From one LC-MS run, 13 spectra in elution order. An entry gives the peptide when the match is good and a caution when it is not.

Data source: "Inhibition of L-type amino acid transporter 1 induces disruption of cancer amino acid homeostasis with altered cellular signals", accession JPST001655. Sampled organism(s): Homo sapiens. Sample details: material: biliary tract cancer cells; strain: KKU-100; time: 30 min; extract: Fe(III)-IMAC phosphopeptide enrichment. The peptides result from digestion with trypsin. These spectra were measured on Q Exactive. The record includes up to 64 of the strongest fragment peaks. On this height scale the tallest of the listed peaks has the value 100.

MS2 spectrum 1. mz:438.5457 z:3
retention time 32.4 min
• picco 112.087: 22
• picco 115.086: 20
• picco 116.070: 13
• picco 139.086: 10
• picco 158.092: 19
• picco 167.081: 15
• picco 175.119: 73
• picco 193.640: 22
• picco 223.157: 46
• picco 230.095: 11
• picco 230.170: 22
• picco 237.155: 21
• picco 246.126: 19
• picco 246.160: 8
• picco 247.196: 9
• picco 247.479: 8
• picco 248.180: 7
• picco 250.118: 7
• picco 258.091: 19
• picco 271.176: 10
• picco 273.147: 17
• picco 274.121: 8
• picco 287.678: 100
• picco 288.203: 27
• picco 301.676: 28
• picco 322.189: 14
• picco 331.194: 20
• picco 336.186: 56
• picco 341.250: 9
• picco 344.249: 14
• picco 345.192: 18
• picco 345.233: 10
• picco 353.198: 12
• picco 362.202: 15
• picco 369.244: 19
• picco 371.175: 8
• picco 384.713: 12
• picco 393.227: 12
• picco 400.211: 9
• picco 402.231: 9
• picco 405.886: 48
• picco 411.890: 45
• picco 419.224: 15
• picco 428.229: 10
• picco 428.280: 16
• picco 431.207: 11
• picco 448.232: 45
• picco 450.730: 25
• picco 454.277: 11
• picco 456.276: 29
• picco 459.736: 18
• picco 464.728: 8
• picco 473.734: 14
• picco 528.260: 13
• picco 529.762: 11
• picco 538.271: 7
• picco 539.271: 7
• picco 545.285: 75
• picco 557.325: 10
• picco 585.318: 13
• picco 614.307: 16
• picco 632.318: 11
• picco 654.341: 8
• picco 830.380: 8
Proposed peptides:
  (+229.16)-RSES(+79.97)PC(+57.02)LR (confidence 0.99)
Precursor error: -0.7 ppm | Backbone bonds with an ion: 7 of 7 | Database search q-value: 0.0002 | Protein's organism: Homo sapiens | Neutral mass: 1312.615 Da
Fragment matches: 112.087 imm(R-NH3), 158.092 y1-NH3, 175.119 y1, 193.640 b1++, 230.095 internal PC(+57.02)-CO, 230.170 whole tag, 237.155 b2++, 246.126 internal C(+57.02)L-CO, 258.091 internal PC(+57.02), 271.176 y2-NH3, 273.147 y4++, 274.121 internal C(+57.02)L, 288.203 y2, 301.676 b3++, 336.186 b4-H3PO4++, 371.175 internal PC(+57.02)L, 384.713 b5-H3PO4++, 405.886 prec-H3PO4+++, 431.207 y3-NH3, 448.232 y3, 456.276 b2-NH3, 464.728 b6-H3PO4++, 528.260 y4-NH3, 545.285 y4, 585.318 b3-NH3, 614.307 y5-H3PO4, 830.380 y7-H3PO4

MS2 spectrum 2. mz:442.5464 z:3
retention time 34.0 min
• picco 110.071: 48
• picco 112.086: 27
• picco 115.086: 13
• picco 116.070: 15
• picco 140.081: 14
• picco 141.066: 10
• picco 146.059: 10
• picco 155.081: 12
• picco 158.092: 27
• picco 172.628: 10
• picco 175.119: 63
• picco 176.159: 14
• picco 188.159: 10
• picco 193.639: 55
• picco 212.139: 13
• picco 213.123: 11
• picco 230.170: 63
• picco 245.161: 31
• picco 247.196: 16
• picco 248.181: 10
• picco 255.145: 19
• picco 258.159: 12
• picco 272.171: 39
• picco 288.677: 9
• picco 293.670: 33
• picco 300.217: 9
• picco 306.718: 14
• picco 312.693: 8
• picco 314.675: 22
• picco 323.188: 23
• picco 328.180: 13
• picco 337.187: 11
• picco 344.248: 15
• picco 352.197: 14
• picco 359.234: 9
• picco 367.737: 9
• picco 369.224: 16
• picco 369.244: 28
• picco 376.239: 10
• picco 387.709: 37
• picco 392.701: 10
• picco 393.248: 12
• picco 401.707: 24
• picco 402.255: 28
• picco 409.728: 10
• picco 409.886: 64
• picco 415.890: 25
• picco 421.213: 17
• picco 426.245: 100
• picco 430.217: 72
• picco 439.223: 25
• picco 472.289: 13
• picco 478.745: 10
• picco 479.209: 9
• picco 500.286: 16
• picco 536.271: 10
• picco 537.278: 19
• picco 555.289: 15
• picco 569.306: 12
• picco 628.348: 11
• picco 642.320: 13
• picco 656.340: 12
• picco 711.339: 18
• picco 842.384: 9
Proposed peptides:
  (+229.16)-RMS(+79.97)SEGPPR (confidence 0.98)
Precursor error: +0.9 ppm | Backbone bonds with an ion: 7 of 8 | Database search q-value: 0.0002 | Protein's organism: Homo sapiens | Neutral mass: 1324.617 Da
Fragment matches: 112.086 imm(R-NH3), 155.081 internal GP, 158.092 y1-NH3, 175.119 y1, 193.639 b1++, 230.170 whole tag, 255.145 y2-NH3, 272.171 y2, 293.670 b3-H3PO4++, 337.187 b4-H3PO4++, 352.197 y3-NH3, 369.224 y3, 401.707 b5-H3PO4++, 409.886 prec-H3PO4+++, 426.245 y4, 430.217 b6-H3PO4++, 478.745 b7-H3PO4++, 479.209 b6++, 500.286 b2-NH3, 537.278 y5-H2O, 555.289 y5, 642.320 y6, 711.339 y7-H3PO4, 842.384 y8-H3PO4

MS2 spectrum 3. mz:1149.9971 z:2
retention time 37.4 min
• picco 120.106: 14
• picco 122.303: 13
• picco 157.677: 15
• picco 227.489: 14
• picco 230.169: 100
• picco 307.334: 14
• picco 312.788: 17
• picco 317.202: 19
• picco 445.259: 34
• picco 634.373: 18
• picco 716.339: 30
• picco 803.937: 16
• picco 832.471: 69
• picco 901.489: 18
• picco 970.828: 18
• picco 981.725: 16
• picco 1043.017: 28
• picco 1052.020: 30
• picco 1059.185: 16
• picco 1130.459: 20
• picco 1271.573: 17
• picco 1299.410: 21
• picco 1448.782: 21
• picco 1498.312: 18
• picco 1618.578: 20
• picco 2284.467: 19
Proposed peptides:
  (+229.16)-SQSS(+79.97)DTEQQS(+79.97)PTSGGGK(+229.16) (confidence 0.40)
  (+229.16)-SQS(+79.97)SDTEQQS(+79.97)PTSGGGK(+229.16) (confidence 0.35)
  (+229.16)-SQSSDT(+79.97)EQQS(+79.97)PTSGGGK(+229.16) (confidence 0.10)
Positional isomers that this scan does not fully resolve.
Protein's organism: Homo sapiens | Neutral mass: 2297.980 Da
Fragment matches (first sequence): 230.169 whole tag, 317.202 b1, 445.259 b2, 634.373 y5, 716.339 b5-H3PO4, 832.471 y7, 901.489 y8-H3PO4

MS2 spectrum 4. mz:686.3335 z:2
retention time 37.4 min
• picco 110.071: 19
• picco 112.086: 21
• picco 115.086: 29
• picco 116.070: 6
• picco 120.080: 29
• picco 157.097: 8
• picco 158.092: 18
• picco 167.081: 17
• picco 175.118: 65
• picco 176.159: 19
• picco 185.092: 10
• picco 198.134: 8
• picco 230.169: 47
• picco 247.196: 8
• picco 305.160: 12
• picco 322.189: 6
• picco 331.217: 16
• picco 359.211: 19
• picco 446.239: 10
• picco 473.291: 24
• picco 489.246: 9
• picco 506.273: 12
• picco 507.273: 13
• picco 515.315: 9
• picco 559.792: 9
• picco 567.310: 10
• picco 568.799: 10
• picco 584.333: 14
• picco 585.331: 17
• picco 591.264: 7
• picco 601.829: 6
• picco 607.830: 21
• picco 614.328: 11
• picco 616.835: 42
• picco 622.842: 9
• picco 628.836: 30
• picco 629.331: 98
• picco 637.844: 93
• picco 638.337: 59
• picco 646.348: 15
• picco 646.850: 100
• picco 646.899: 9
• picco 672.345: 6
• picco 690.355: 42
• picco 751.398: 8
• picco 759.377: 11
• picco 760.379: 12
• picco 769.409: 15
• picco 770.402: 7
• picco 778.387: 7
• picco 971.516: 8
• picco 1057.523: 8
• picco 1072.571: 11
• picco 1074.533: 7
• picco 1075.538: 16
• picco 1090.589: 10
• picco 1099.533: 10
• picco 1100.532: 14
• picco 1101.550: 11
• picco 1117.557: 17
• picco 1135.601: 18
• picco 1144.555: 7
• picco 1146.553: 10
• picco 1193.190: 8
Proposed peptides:
  (+229.16)-ERS(+79.97)PSPSFR (confidence 0.99)
Precursor error: -1.6 ppm | Backbone bonds with an ion: 6 of 8 | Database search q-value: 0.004 | Protein's organism: Homo sapiens | Neutral mass: 1370.652 Da
Fragment matches: 112.086 imm(R-NH3), 120.080 imm(F), 158.092 y1-NH3, 175.118 y1, 230.169 whole tag, 305.160 y2-NH3, 322.189 y2, 331.217 a1, 359.211 b1, 489.246 y4-NH3, 506.273 y4, 515.315 b2, 584.333 b3-H3PO4, 672.345 y6-H2O, 690.355 y6, 759.377 y7-H3PO4

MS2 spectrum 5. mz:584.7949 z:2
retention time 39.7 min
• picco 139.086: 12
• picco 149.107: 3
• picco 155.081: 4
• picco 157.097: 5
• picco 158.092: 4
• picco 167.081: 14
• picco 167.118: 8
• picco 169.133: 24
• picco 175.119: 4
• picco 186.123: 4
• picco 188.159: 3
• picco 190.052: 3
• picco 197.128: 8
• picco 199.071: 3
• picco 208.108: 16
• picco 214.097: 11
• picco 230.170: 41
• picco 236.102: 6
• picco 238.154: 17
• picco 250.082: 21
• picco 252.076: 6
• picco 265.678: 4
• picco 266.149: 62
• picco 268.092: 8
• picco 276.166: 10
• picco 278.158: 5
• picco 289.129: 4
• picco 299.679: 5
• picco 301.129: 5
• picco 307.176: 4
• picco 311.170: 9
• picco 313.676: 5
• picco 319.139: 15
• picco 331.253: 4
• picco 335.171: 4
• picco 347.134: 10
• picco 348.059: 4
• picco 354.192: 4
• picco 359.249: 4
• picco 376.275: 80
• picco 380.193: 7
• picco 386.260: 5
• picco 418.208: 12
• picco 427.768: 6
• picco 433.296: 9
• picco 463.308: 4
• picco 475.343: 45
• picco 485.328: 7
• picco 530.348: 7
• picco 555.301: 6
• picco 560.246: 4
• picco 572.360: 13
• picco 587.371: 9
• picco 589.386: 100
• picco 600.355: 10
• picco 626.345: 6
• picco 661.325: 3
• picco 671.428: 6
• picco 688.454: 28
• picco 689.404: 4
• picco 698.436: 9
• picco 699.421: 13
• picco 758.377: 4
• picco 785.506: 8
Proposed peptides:
  (+42.01)-SSS(+79.97)PVNVK(+229.16) (confidence 0.90)
Precursor error: +1.1 ppm | Backbone bonds with an ion: 5 of 7 | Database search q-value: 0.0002 | Protein's organism: Homo sapiens | Neutral mass: 1167.575 Da
Fragment matches: 199.071 b2-H2O, 230.170 whole tag, 311.170 internal PVN, 359.249 y1-NH3, 376.275 y1, 427.768 y6-H3PO4++, 475.343 y2, 572.360 y3-NH3, 589.386 y3, 671.428 y4-NH3, 688.454 y4, 785.506 y5

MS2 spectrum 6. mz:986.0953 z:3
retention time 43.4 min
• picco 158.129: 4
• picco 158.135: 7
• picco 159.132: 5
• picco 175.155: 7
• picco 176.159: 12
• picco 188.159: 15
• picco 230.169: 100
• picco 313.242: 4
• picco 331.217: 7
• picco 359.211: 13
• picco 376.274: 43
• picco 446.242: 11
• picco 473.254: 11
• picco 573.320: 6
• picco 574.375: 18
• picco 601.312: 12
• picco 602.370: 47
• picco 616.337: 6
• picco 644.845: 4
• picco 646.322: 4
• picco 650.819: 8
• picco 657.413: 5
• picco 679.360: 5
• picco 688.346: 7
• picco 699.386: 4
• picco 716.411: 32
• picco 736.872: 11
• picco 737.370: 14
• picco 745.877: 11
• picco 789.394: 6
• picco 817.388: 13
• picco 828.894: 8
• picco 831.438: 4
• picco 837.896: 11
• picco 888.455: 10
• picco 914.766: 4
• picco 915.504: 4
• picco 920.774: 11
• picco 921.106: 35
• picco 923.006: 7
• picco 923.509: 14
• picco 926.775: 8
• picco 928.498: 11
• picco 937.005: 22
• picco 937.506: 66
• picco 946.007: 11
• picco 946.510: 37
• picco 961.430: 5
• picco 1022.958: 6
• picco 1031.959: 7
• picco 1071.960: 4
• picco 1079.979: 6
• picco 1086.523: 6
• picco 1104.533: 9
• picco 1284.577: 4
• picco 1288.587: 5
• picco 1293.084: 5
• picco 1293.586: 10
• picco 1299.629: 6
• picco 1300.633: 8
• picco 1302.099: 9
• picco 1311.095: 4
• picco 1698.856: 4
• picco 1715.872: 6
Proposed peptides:
  (+229.16)-ENQSEGK(+229.16)GS(+79.97)DSDS(+79.97)EGDNPEK(+229.16) (confidence 0.65)
  (+229.16)-ENQSEGK(+229.16)GS(+79.97)DS(+79.97)DSEGDNPEK(+229.16) (confidence 0.30)
Positional isomers that this scan does not fully resolve.
Protein's organism: Homo sapiens | Neutral mass: 2955.264 Da
Fragment matches (first sequence): 230.169 whole tag, 331.217 a1, 359.211 b1, 376.274 y1, 473.254 b2, 573.320 a3, 601.312 b3, 602.370 y3, 616.337 b7++, 644.845 b8++, 679.360 b9-H3PO4++, 688.346 b4, 699.386 y4-NH3, 716.411 y4, 736.872 b10-H3PO4++, 737.370 b10-H3PO4++ 13C, 789.394 a5, 817.388 b5, 831.438 y5, 837.896 b12-H3PO4++, 888.455 y6, 1086.523 y8-H3PO4, 1288.587 y10-H3PO4

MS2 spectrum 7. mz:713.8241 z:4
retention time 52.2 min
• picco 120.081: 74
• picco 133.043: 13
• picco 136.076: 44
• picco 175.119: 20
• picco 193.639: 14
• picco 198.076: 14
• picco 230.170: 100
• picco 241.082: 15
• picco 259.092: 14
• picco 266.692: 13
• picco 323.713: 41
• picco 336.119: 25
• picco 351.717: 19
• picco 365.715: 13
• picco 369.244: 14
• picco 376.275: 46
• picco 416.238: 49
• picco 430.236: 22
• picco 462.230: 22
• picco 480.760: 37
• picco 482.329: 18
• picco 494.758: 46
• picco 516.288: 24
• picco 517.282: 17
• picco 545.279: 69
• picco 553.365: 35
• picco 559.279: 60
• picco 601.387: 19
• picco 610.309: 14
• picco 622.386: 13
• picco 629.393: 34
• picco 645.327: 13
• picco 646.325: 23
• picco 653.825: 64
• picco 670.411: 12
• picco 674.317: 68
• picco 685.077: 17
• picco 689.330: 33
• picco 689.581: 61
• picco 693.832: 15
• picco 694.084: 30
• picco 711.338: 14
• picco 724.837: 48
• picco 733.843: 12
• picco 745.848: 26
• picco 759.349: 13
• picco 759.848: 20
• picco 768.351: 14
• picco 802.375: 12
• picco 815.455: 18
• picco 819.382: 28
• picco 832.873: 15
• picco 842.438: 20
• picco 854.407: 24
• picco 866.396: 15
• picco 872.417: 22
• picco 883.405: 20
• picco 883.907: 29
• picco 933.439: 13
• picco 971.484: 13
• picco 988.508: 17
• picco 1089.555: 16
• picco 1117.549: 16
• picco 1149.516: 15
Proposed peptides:
  (+229.16)-RIAC(+57.02)EEEFS(+79.97)DSEEEGEGGRK(+229.16) (confidence 0.90)
  (+229.16)-RIAC(+57.02)EEEFSDS(+79.97)EEEGEGGRK(+229.16) (confidence 0.05)
Positional isomers that this scan does not fully resolve.
Precursor error: -2.3 ppm | Backbone bonds with an ion: 11 of 19 | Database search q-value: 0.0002 | Protein's organism: Homo sapiens | Neutral mass: 2851.267 Da
Fragment matches (first sequence): 120.081 imm(F), 133.043 imm(C(cam)), 193.639 b1++, 230.170 whole tag, 241.082 internal EE-H2O, 259.092 internal EE, 266.692 y2++, 323.713 y4++, 365.715 b4++, 376.275 y1, 430.236 b5++, 482.329 b2-NH3, 494.758 b6++, 553.365 b3-NH3, 559.279 b7++, 610.309 y9++, 629.393 y4-NH3, 653.825 y10++, 689.330 prec-H3PO4++++, 689.581 prec-H3PO4++++ 13C, 711.338 y11++, 724.837 b10-H3PO4++, 745.848 y12-H3PO4++, 768.351 b11-H3PO4++, 815.455 y6-NH3, 819.382 y13-H3PO4++, 832.873 b12-H3PO4++, 842.438 b5-NH3, 883.907 y14-H3PO4++, 971.484 b6-NH3, 988.508 b6, 1089.555 a7, 1117.549 b7

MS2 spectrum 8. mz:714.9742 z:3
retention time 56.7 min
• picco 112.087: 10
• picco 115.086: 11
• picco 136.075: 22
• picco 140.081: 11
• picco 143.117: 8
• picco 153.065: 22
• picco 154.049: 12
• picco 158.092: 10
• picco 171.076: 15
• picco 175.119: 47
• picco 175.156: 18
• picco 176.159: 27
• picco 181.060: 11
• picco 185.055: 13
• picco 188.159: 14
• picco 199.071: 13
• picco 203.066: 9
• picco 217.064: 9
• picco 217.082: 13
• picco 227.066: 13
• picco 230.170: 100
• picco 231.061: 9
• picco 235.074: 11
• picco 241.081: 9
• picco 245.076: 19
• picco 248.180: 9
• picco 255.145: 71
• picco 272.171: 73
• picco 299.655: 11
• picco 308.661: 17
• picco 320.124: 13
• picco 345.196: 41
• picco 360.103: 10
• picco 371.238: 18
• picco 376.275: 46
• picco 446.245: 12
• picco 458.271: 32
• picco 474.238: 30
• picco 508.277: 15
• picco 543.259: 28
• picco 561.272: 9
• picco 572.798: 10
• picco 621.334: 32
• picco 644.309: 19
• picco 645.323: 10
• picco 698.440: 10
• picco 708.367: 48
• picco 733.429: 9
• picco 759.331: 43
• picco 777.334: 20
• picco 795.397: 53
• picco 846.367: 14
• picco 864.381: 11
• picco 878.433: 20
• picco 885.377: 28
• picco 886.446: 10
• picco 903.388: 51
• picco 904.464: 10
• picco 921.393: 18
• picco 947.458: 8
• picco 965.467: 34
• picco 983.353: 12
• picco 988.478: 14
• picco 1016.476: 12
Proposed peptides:
  (+229.16)-DESTDSGLS(+79.97)M(+15.99)SSYSVPR (confidence 0.80)
  (+229.16)-DEST(+79.97)DSGLSM(+15.99)SSYSVPR (confidence 0.10)
Positional isomers that this scan does not fully resolve.
Protein's organism: Homo sapiens | Neutral mass: 2141.901 Da
Fragment matches (first sequence): 112.087 imm(R-NH3), 136.075 imm(Y), 158.092 y1-NH3, 175.119 y1, 185.055 internal DS-H2O, 199.071 internal ES-H2O, 203.066 internal DS, 217.064 internal M(+15.99)S-H2O, 217.082 internal ES, 230.170 whole tag, 235.074 internal M(+15.99)S, 255.145 y2-NH3, 272.171 y2, 345.196 b1, 371.238 y3, 446.245 a2, 458.271 y4, 474.238 b2, 543.259 b3-H2O, 561.272 b3, 621.334 y5, 644.309 b4-H2O, 708.367 y6, 759.331 b5-H2O, 795.397 y7, 846.367 b6-H2O, 864.381 b6, 878.433 y8-CH4SO, 903.388 b7-H2O, 921.393 b7, 1016.476 b8-H2O

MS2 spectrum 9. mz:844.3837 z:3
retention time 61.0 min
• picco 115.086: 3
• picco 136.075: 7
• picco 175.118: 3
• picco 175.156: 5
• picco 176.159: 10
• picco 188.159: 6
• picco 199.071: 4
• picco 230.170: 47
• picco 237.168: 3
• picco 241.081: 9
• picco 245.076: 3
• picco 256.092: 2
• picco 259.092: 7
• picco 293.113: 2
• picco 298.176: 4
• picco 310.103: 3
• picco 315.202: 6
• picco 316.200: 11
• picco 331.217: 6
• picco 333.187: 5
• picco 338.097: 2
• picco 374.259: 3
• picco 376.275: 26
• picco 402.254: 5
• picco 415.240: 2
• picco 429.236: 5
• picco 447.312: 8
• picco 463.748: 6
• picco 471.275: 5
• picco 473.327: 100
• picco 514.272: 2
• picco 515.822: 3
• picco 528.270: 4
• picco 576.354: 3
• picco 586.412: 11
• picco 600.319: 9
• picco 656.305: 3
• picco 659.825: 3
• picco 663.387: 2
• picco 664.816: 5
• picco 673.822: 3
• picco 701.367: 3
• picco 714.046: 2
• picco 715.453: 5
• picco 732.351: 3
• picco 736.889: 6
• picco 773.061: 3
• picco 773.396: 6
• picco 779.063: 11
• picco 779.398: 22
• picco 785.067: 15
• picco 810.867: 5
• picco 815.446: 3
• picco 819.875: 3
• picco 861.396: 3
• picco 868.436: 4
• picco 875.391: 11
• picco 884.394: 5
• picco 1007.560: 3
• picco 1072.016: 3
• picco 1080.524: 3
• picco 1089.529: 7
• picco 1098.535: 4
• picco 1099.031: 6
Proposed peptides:
  (+229.16)-TAS(+79.97)ETRSEGS(+79.97)EYEEIPK(+229.16) (confidence 0.40)
  (+229.16)-TAS(+79.97)ETRS(+79.97)EGSEYEEIPK(+229.16) (confidence 0.35)
  (+229.16)-TAS(+79.97)ETRSEGSEY(+79.97)EEIPK(+229.16) (confidence 0.15)
Positional isomers that this scan does not fully resolve.
Protein's organism: Homo sapiens | Neutral mass: 2530.129 Da
Fragment matches (first sequence): 136.075 imm(Y), 230.170 whole tag, 237.168 y2++, 331.217 b1, 374.259 a2, 376.275 y1, 402.254 b2, 429.236 b6-H3PO4++, 471.275 b3-H3PO4, 473.327 y2, 586.412 y3, 600.319 b4-H3PO4, 701.367 b5-H3PO4, 715.453 y4, 868.436 y13-H3PO4++, 1007.560 y6

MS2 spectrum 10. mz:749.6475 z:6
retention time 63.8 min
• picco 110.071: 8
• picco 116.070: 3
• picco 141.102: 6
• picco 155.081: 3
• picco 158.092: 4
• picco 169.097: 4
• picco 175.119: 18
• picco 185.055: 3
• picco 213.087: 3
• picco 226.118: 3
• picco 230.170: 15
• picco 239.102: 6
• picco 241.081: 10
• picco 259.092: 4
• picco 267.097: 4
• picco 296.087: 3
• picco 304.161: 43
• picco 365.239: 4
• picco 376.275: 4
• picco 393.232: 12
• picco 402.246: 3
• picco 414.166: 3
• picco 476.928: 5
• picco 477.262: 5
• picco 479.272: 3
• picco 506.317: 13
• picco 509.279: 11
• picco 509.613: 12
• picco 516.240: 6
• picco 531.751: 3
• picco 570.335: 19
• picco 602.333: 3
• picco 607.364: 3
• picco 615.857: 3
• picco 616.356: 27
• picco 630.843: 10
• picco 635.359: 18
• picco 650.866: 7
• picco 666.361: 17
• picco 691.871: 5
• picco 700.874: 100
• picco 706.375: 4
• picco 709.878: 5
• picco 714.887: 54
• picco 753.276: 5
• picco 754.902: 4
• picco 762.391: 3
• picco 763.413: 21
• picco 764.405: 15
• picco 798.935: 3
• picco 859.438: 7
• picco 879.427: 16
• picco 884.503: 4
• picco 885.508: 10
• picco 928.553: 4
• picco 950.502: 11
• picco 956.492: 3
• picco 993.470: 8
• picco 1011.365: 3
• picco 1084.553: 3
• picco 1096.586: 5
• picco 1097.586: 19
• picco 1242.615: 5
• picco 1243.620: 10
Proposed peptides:
  (+229.16)-YLEEDNS(+79.97)DES(+79.97)DAEGEHGDGAEEEAPPAGPRPGPEPAGLGR (confidence 0.90)
Precursor error: -1.8 ppm | Backbone bonds with an ion: 16 of 39 | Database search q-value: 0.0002 | Protein's organism: Homo sapiens | Neutral mass: 4491.841 Da
Fragment matches: 110.071 imm(H), 141.102 internal AP-CO, 155.081 internal GP, 158.092 y1-NH3, 169.097 internal AP, 175.119 y1, 226.118 internal PAG, 230.170 whole tag, 241.081 internal EE-H2O, 259.092 internal EE, 365.239 a1, 393.232 b1, 402.246 y4, 476.928 y15+++, 477.262 y15+++ 13C, 479.272 internal PAGPR, 506.317 b2, 509.279 y16+++, 509.613 y16+++ 13C, 570.335 y6, 602.333 y12++, 607.364 a3, 630.843 y13++, 635.359 b3, 666.361 y14++, 706.375 y15-NH3++, 714.887 y15++, 754.902 y16-NH3++, 763.413 y16++, 764.405 b4, 798.935 y17++, 879.427 b5, 950.502 y10, 993.470 b6

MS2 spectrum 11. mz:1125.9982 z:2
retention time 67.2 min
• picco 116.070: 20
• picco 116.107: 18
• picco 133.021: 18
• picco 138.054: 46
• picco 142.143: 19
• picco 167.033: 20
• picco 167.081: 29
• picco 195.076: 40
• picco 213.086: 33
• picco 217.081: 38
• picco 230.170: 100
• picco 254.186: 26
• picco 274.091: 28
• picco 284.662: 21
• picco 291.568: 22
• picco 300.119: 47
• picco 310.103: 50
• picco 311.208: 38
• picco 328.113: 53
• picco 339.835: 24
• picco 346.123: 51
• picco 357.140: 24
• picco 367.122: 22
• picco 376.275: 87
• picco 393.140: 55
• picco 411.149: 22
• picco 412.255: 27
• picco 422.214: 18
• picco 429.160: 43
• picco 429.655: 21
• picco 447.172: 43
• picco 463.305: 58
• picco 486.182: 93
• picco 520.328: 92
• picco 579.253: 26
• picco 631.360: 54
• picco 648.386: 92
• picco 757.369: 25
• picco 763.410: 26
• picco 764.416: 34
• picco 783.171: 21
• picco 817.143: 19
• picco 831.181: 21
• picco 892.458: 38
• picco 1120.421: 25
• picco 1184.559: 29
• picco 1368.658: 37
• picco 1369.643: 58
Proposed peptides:
  (+42.01)-STDTGVS(+79.97)LPSYEEDQGSK(+229.16) (confidence 0.95)
Precursor error: +1.7 ppm | Backbone bonds with an ion: 9 of 17 | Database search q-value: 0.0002 | Protein's organism: Homo sapiens | Neutral mass: 2249.982 Da
Fragment matches: 213.086 b2-H2O, 217.081 internal TD, 230.170 whole tag, 328.113 b3-H2O, 346.123 b3, 376.275 y1, 429.160 b4-H2O, 447.172 b4, 463.305 y2, 486.182 b5-H2O, 520.328 y3, 631.360 y4-NH3, 648.386 y4, 763.410 y5, 892.458 y6, 1184.559 y8

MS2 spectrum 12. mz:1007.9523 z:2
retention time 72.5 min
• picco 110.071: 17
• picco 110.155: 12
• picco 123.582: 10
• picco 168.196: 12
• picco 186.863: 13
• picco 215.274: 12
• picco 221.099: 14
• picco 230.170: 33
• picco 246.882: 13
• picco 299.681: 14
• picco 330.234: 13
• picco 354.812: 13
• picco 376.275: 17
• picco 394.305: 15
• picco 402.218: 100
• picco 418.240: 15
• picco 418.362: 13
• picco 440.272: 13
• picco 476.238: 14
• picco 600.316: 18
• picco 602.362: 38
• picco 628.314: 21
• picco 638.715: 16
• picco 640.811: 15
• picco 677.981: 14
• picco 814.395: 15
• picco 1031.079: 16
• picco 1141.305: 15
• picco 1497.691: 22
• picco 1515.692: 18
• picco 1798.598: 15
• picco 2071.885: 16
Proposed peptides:
  (+229.16)-GDPEWSS(+79.97)ETDALVGSR (confidence 0.45)
  (+229.16)-GDPEWS(+79.97)SETDALVGSR (confidence 0.30)
  (+229.16)-GDPEWSSET(+79.97)DALVGSR (confidence 0.10)
Positional isomers that this scan does not fully resolve.
Protein's organism: Homo sapiens | Neutral mass: 2013.890 Da
Fragment matches (first sequence): 230.170 whole tag, 402.218 b2, 418.240 y4, 600.316 a4, 602.362 y6, 628.314 b4, 814.395 b5, 1515.692 y14-H3PO4

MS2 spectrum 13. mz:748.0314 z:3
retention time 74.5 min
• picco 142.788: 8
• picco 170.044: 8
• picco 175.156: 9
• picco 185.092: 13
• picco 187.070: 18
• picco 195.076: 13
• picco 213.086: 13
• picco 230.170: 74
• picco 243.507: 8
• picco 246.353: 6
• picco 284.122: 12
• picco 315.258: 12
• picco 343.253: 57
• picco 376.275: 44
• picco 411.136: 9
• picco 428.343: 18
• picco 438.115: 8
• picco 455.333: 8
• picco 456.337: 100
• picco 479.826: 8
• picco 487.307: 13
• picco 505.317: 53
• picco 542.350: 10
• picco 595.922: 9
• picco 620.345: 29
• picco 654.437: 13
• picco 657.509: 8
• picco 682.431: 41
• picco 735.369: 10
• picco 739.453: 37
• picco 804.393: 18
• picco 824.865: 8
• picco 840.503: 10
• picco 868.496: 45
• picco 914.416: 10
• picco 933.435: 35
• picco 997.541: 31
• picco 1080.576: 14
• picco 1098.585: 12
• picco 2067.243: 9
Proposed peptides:
  (+229.16)-LLPEGEETLES(+79.97)DDEK(+229.16) (confidence 0.99)
Precursor error: +0.7 ppm | Backbone bonds with an ion: 11 of 14 | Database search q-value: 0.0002 | Protein's organism: Homo sapiens | Neutral mass: 2241.072 Da
Fragment matches: 187.070 internal EG, 230.170 whole tag, 284.122 internal PEG, 315.258 a1, 343.253 b1, 376.275 y1, 428.343 a2, 456.337 b2, 487.307 y2-H2O, 505.317 y2, 620.345 y3, 654.437 a4, 682.431 b4, 735.369 y4, 739.453 b5, 804.393 y5-H3PO4, 840.503 a6, 868.496 b6, 933.435 y6-H3PO4, 997.541 b7, 1080.576 b8-H2O, 1098.585 b8